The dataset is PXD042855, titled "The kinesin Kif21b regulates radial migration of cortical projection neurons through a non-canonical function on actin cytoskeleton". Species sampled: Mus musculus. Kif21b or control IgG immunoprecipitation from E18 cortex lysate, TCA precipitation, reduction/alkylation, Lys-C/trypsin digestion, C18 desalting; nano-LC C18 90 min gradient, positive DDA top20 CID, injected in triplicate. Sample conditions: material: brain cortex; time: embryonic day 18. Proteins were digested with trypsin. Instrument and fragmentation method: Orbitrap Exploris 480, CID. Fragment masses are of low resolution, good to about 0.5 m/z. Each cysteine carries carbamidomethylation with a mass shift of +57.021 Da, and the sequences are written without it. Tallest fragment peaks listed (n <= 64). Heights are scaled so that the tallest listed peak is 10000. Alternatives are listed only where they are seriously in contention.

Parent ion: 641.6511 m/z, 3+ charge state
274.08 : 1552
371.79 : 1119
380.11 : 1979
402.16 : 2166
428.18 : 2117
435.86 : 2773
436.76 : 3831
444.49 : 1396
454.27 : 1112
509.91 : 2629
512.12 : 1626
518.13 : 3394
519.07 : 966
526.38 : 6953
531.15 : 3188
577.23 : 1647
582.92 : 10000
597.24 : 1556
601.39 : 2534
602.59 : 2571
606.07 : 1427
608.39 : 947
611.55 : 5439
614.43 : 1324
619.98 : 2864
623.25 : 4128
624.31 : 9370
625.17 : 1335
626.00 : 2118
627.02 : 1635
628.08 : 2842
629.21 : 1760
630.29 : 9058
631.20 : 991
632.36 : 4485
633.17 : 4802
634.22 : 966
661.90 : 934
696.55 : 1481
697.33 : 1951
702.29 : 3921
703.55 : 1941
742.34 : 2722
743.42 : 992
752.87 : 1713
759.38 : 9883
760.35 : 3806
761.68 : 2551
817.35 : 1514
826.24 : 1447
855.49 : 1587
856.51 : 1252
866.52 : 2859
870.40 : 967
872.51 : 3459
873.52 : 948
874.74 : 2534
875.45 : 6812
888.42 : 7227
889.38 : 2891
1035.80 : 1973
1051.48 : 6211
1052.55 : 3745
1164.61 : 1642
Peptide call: LLEYLKQM(ox)MPGSDPER (prob. 0.45); or LLEYLKQMM(ox)PGSDPER (prob. 0.20)
The peaks do not settle the modification site.
Precursor neutral mass: 1921.931 Da
Marked peaks (first sequence): b13++ 761.68, b15++ 874.74, b6-H2O 742.34, b13-H2O++ 752.87, y9++ or b8++ 518.13, b5 or b10++ 632.36, b7-H2O or y8-H2O 870.40, y8 or b7 888.42